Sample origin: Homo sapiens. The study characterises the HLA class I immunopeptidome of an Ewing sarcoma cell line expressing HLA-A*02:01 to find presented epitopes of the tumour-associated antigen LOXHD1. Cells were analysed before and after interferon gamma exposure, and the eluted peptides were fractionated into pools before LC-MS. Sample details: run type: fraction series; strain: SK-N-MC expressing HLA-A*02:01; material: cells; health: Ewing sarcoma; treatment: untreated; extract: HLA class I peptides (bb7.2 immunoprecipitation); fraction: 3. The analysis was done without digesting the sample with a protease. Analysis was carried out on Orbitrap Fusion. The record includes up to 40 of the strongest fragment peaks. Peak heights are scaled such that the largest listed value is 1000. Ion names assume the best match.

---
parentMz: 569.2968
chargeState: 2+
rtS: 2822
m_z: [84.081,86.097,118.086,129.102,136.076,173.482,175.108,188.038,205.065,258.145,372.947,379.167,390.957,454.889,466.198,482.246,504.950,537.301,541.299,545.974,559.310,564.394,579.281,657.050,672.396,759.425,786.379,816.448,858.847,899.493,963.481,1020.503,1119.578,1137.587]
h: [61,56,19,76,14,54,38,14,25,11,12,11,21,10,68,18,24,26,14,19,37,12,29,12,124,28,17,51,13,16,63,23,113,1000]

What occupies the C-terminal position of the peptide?
That is valine (V).

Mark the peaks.
118.086: y1
175.108: y2
379.167: y4
466.198: y5
579.281: y6
559.310: b5
672.396: b6
759.425: b7
816.448: b8
963.481: b9
482.246: b9++
1020.503: b10
258.145: y3-CH4SO
541.299: b5-H2O
1137.587: prec
84.081: immonium K-NH3
86.097: immonium L/I

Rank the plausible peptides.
{"KTSELLSGM[Oxidation]GV": 0.99}